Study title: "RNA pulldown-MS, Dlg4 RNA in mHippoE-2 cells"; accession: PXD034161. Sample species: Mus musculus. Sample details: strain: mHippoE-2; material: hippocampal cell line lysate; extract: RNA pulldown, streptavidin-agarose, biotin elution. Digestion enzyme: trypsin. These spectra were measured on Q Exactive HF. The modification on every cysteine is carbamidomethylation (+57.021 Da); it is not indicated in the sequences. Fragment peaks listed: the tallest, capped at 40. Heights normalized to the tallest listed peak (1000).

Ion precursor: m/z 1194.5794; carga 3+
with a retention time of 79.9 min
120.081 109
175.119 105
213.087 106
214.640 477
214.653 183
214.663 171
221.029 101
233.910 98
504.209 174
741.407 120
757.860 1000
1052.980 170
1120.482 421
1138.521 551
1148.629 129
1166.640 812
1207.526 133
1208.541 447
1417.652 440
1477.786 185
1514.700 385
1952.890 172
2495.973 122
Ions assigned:
175.119  y1
1120.482  y9
1207.526  y10
1417.652  y12
1514.700  y13
757.860  y13²⁺
1052.980  y19²⁺
1208.541  y22²⁺
741.407  b7
1166.640  b11
1477.786  b14
1148.629  b11-H2O
213.087  internal PD
504.209  internal PSFGD
120.081  F immonium
Putative IDs:
1) LAALKDEPQTVPDVPSFGDSPPLSPIDM[+15.9949]DTQER, probability 90%
Chemical formula: C155H245N39O56S | Monoisotopic mass: 3580.7243 Da | Error: -2.2 ppm | Share of listed intensity explained: 72% | Protein's organism: Mus musculus | Order not fixed by the main ion series: L1-E7, P8-V11, P12-V14, P15-S20, P22-L23, P25-E32